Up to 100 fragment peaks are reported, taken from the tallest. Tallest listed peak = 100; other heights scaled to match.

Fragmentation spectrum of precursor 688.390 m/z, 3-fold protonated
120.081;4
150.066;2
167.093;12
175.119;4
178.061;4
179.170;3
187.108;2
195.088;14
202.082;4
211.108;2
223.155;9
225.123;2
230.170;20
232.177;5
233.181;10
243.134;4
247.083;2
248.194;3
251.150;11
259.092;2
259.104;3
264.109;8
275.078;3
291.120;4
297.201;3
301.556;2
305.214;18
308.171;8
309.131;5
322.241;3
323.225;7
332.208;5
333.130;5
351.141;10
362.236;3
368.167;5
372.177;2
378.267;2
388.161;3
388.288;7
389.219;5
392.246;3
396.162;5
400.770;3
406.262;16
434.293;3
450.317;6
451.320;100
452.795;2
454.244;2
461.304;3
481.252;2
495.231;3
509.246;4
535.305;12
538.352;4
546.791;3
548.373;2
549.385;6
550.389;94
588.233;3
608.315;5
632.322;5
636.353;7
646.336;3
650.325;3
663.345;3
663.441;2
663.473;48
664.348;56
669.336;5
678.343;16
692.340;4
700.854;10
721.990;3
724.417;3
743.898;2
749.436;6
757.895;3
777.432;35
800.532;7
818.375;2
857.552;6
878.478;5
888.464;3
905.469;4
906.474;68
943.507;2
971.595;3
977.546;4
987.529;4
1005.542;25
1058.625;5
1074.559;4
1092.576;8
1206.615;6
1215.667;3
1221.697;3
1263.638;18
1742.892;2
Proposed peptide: (tmtpro)-TEELEVSNGHLVK(tmtpro) - firm, 99%
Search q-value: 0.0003 | From protein: LRR binding FLII interacting protein 1 (Lrrfip1, A0A8I6A6Y5) | Location: 650-662 | Organism: Rattus norvegicus | Measured neutral mass: 2062.148 Da | Residues the ladder does not order: none
Fragment assignments:
- y1, 451.320
- y2, 550.389
- b5, 906.474
- b3, 664.348
- y3, 663.473
- b4, 777.432
- b6, 1005.542
- b9, 1263.638
- intact tag, 305.214
- b1, 406.262
- internal GH, 195.088
- internal GH-CO, 167.093
- b2, 535.305
- internal HL, 251.150
- b10 2+, 700.854
- internal HL-CO, 223.155
- b7, 1092.576
- internal GHL, 308.171
- a3, 636.353
- y4, 800.532
- a4, 749.436
- y5, 857.552
- b8, 1206.615
- a5, 878.478
- y7, 1058.625
- internal SNGH, 396.162
- internal NGH, 309.131
- internal EL, 243.134
- b7-H2O, 1074.559
- internal SN, 202.082
- a6, 977.546
- b6-H2O, 987.529
- b10-NH3 2+, 692.340
- b3-H2O, 646.336
- internal SNG, 259.104
- y1-NH3, 434.293
- b5-H2O, 888.464
- y6, 971.595
- y4 2+, 400.770
- internal EE, 259.092
- internal EL-H2O, 225.123
- internal VS, 187.108
- internal EEL, 372.177
- a1, 378.267

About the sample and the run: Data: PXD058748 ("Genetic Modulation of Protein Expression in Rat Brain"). The analysed material came from Rattus norvegicus. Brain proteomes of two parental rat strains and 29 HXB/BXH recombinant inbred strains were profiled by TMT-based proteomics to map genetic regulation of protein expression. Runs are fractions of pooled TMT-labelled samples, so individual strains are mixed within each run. Experimental condition: material: whole brain. Proteins were proteolysed with trypsin. Fragment spectra were generated by HCD and measured on Orbitrap Fusion.